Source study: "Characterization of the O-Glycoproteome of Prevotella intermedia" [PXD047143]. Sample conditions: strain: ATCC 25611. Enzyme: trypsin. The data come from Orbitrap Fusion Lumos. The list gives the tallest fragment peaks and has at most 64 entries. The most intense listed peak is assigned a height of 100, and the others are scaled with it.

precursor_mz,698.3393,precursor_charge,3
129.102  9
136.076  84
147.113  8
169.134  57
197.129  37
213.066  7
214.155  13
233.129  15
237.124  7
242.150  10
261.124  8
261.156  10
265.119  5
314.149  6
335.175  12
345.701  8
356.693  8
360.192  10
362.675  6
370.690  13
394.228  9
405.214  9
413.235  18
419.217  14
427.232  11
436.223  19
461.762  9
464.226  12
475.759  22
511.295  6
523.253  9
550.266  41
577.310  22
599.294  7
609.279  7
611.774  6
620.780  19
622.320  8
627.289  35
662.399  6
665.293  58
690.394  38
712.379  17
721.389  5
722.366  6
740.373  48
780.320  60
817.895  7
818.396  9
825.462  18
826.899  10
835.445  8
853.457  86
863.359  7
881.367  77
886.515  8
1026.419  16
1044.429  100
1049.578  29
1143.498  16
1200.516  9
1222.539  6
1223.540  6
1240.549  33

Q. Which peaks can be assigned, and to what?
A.
y1-H2O+	129.102
immonium Y	136.076
y1+	147.113
internal-PV-CO	169.134
internal-PV	197.129
a2+	233.129
internal-YT-CO	237.124
b2+	261.124
internal-YT	265.119
b5++	314.149
y3+	335.175
internal-PVY	360.192
b6++	370.690
b7++	427.232
y4+	436.223
internal-PQTH	464.226
b8++	475.759
y5+	550.266
internal-PQTHL	577.310
a5+	599.294
b5-H2O+	609.279
y11-H2O++	611.774
y11++	620.780
b5+	627.289
y6+	665.293
internal-PQTHLL	690.394
a6+	712.379
b6-H2O+	722.366
b6+	740.373
y7+	780.320
a7+	825.462
b7-H2O+	835.445
b7+	853.457
y8-H2O+	863.359
y8+	881.367
y9-H2O+	1026.419
y9+	1044.429
b9+	1049.578
y10+	1143.498
y11-H2O+	1222.539
y11-H2O+ M+1	1223.540
y11+	1240.549

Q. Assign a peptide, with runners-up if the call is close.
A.
#1 YPQTHLLPVYTDDNTGMK (prob. 99%)

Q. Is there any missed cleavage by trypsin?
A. Count: 0.

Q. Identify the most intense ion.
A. The peak at m/z 1044.429 is the ion y9+, which here means the last 9 residues (YTDDNTGMK), charge 1+.